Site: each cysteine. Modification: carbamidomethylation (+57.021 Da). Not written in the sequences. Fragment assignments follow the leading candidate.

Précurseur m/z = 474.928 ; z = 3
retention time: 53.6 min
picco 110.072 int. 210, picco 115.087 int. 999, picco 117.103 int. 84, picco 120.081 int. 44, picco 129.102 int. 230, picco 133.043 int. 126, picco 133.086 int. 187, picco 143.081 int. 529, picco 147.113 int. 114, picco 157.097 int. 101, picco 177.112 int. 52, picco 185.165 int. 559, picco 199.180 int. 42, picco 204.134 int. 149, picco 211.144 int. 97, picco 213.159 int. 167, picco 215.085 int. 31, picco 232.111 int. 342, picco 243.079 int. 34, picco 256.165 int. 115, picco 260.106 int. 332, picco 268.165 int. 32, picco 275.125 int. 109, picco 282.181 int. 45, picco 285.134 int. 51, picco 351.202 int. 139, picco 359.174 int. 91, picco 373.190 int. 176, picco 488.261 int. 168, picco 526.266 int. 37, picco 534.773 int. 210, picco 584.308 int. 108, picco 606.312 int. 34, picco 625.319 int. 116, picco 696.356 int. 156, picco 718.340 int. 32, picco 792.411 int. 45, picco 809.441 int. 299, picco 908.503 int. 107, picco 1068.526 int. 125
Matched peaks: 110.072 = Imm-H | 115.087 = a1 | 120.081 = Imm-F | 129.102 = y1-H2O | 133.043 = Imm-C(cam) | 143.081 = b1 | 147.113 = y1 | 185.165 = int. LV-CO | 204.134 = y2 | 213.159 = int. LV | 232.111 = int. VC-CO | 256.165 = b2 | 260.106 = int. VC | 275.125 = int. HH | 285.134 = int. HF | 351.202 = y3 | 359.174 = int. VCV | 373.190 = int. LVC | 488.261 = y4 | 534.773 = y9++ | 584.308 = y10++ | 625.319 = y5 | 696.356 = y6 | 792.411 = y7-NH3 | 809.441 = y7 | 908.503 = y8
Assignment: [Carbamyl]-VLVCVLAHHFGK
Match confidence: very high
Modified residues: carbamylation on the N-terminus
Calculated mass: 1421.7602 Da
Matched intensity: 86%
Bonds covered: 11 of 11
Source protein: Hemoglobin subunit beta (HBB, P68871)
Location: 110-121
Neutral mass: 1421.762 Da
Residues the ladder does not order: none

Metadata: The sample was sourced from Homo sapiens. Sample details: material: lung tissue; clinical group: adjacent non-tumor lung; method: label-free LC-MS/MS, Q Exactive, basic reversed-phase fractionation; fraction: bRPLC fraction 06. The data were collected using HCD fragmentation.